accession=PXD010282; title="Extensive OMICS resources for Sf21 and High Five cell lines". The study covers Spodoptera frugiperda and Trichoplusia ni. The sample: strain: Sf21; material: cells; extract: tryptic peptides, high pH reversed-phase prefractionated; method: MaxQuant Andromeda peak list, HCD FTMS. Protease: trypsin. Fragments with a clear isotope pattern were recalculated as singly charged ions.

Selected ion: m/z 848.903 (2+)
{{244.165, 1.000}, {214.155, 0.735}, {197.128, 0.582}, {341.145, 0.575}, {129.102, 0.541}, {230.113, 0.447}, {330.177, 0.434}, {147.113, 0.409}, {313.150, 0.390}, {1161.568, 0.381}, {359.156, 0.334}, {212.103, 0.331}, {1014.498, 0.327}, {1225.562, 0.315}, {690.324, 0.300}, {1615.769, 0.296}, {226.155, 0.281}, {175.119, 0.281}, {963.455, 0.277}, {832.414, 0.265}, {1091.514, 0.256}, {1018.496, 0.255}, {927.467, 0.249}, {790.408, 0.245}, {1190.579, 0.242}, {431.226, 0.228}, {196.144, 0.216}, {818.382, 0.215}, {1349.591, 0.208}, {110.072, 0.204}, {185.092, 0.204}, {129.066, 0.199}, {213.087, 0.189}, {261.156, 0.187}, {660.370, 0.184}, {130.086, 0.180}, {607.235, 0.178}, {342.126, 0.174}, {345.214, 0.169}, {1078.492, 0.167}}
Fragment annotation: 147.113 is y1; 244.165 is y2; 345.214 is y3; 1078.492 is y9; 1225.562 is y10; 230.113 is b2; 359.156 is b3; 129.102 is y1-H2O; 130.086 is y1-NH3; 226.155 is y2-H2O; 790.408 is y7-CH4SO; 927.467 is y8-CH4SO; 1014.498 is y9-CH4SO; 1161.568 is y10-CH4SO; 212.103 is b2-H2O; 213.087 is b2-NH3; 341.145 is b3-H2O; 342.126 is b3-NH3; 313.150 is internal NTP; 110.072 is H immonium
Match: QTEIFSHFM(+15.99)TNTPK (confidence 99%)
Elemental formula: C75H113N19O24S; Explained intensity: 55%; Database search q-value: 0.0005; Precursor neutral mass: 1695.791 Da